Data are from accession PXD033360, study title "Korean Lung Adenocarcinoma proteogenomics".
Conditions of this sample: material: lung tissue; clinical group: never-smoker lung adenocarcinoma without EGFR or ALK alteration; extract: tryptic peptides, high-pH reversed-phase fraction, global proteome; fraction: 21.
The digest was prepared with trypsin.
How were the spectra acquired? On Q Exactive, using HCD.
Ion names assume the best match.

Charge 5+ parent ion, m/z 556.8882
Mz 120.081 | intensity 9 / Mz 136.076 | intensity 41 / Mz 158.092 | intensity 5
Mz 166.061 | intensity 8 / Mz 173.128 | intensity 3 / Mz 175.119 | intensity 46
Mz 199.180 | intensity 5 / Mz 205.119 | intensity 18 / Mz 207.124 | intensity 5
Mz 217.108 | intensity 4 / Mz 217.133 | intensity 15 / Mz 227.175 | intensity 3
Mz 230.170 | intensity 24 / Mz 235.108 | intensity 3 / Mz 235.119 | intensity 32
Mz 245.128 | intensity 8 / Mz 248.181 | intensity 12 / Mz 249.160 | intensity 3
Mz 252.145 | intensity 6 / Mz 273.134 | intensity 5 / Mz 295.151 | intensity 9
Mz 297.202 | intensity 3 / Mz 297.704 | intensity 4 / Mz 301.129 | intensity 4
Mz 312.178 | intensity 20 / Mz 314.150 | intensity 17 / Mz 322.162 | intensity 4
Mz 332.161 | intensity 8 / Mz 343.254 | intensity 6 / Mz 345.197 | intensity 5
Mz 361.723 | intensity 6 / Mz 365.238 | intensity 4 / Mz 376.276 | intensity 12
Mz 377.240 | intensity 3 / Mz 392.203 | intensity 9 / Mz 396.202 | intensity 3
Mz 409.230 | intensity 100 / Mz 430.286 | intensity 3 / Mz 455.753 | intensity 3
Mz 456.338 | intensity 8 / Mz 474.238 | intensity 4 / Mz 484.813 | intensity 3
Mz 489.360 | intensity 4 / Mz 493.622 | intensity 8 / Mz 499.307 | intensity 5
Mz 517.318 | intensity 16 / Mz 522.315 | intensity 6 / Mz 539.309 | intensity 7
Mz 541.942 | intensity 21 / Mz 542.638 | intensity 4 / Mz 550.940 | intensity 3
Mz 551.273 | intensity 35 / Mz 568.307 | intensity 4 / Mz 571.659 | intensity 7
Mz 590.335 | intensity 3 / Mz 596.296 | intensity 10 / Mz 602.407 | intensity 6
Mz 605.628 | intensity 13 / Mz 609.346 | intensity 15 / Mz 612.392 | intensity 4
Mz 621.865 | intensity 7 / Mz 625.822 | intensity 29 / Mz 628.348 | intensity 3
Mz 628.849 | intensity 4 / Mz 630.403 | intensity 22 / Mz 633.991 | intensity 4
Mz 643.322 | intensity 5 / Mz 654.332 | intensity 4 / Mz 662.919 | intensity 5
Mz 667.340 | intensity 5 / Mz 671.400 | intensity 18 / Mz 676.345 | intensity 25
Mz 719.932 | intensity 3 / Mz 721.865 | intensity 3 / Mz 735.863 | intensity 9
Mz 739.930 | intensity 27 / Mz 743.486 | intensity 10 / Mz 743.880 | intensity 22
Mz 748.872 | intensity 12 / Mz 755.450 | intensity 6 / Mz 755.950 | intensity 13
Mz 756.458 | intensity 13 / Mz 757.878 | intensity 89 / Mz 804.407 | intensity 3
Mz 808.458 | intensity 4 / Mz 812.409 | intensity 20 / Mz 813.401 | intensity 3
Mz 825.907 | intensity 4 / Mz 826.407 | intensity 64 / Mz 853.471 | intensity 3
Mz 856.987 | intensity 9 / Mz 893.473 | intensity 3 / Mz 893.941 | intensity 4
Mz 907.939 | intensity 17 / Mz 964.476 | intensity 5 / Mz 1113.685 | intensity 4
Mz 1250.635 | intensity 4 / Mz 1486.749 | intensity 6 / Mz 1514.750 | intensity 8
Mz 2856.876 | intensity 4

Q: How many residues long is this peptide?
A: Number of residues: 20.

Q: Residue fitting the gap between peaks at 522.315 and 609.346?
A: The spacing of 87.031 matches serine (S), whose residue mass is 87.032.

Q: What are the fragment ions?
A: y1+ at 175.119, y2+ at 312.178, y3+ at 409.230, y3++ at 205.119, y4+ at 522.315, y5+ at 609.346, y7+ at 853.471, b1+ at 377.240, b5++ at 455.753, b7++ at 568.307, b8+ at 1250.635, b8++ at 625.822, b9++ at 676.345, b10+ at 1514.750, b10++ at 757.878, b11++ at 826.407, b11+++ at 551.273, b12++ at 907.939, b12+++ at 605.628, b13++ at 964.476, b13+++ at 643.322, y1-NH3+ at 158.092, y2-NH3+ at 295.151, y3-NH3+ at 392.203, b5-NH3+ at 893.473, b10-H2O++ at 748.872, a10+ at 1486.749, int PH-CO at 207.124, int PF-CO at 217.133, int FS at 235.108, int PH at 235.119, int PF at 245.128, int YH-CO at 273.134, int YH at 301.129, int PFS-H2O at 314.150, int PFS at 332.161, F immonium at 120.081, Y immonium at 136.076, tag ion at 230.170

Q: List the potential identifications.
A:
* [TMT6plex]-FFTREPQDTYHYLPFSLPHR [0.99]

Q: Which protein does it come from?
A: Clusterin (CLU, P10909), residues 195 to 214.